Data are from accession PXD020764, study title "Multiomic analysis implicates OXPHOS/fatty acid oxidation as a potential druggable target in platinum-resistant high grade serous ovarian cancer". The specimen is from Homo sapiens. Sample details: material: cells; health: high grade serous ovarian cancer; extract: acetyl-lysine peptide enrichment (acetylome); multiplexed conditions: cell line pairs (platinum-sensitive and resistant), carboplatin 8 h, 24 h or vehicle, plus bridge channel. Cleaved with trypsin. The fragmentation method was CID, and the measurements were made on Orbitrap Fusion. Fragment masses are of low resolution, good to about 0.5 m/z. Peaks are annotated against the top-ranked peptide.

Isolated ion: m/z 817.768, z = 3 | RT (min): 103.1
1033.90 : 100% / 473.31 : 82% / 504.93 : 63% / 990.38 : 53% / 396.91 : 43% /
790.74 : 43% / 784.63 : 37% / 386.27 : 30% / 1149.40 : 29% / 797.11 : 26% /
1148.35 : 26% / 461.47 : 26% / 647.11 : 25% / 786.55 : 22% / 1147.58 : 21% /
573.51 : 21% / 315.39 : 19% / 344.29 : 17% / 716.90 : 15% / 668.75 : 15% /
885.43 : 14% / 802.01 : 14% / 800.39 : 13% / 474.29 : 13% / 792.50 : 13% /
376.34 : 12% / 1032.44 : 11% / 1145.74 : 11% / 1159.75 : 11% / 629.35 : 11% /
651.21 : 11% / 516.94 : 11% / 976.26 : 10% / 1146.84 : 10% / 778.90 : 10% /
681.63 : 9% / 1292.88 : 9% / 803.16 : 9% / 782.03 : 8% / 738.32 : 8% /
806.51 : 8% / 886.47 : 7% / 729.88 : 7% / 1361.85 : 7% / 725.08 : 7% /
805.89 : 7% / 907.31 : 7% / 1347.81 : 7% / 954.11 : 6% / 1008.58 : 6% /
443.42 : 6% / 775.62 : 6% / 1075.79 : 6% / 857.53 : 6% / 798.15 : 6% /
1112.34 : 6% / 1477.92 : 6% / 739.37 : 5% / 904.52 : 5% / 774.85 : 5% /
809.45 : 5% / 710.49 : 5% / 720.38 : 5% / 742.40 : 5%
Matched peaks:
mz,ion
376.34,y1
473.31,y2
629.35,y3
315.39,y3(2+)
792.50,y4
396.91,y4(2+)
461.47,y5(2+)
1008.58,y6
504.93,y6(2+)
1159.75,y7
1033.90,y15(2+)
386.27,b1
738.32,b5
885.43,b6
443.42,b6(2+)
1032.44,b7
516.94,b7(2+)
1145.74,b8
573.51,b8(2+)
1292.88,b9
647.11,b9(2+)
990.38,b14(2+)
904.52,y5-NH3
774.85,y10-H2O(2+)
720.38,b5-H2O
474.29,y2 13C
886.47,b6 13C
1146.84,b8 13C
Leading candidate: [+229.1629]-RPPSAFFLFC[+47.9847]SEYRPK[+229.1629]
Confidence in the match: 90%
PTMs: a TMT 6/10/11-plex tag on the N-terminus, trioxidation on C10 and a TMT 6/10/11-plex tag on K16 | Chemical formula: C108[13C]8H173N25[15N]2O29S | Calculated mass: 2450.2822 Da | Bonds covered: 12 of 15 | Protein match: High mobility group protein B1 (HMGB1, P09429) | Location: 97-112 | Observed mass: 2450.282 Da